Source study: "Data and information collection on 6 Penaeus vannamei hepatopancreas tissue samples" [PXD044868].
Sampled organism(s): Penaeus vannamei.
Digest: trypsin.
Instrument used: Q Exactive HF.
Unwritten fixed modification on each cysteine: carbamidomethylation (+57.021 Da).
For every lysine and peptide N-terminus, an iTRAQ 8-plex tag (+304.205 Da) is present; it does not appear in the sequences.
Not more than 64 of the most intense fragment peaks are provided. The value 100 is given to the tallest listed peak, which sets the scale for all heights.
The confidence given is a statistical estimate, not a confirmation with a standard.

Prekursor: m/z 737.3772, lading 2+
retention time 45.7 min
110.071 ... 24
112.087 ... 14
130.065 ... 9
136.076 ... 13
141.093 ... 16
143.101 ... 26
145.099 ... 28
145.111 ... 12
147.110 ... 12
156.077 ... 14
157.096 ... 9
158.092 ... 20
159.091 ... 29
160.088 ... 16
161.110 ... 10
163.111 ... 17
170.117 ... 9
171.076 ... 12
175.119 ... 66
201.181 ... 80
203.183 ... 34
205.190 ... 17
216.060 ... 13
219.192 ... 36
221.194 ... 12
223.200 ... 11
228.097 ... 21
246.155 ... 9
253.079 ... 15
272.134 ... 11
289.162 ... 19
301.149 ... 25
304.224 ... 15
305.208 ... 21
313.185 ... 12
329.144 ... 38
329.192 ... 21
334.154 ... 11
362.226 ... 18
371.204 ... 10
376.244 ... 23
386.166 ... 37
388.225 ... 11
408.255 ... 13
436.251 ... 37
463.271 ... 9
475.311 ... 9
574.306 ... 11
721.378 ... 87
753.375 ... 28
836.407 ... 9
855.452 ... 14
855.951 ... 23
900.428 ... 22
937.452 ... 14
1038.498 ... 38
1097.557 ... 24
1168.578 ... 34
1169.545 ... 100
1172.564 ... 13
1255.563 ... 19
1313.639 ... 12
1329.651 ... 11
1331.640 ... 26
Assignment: MTTDFWVGGR
P(correct): 99%
Mods: only the fixed ones; Molecular formula: C59[13C]7H100N17[15N]O18S; Bond coverage: 8 of 9; Protein: C-type lectin 2 (C7M84_018425, A0A3R7LT10); Peptide ends: one end was not made by the enzyme
Identified fragments: 175.12: y1, 289.16: y3, 388.23: y4, 574.31: y5, 721.38: y6, 836.41: y7, 937.45: y8, 1038.50: y9, 436.25: b1, 753.38: b4, 158.09: y1-17, 272.13: y3-17, 371.20: y4-17, 408.26: a1, 112.09: imm R-17, 159.09: imm W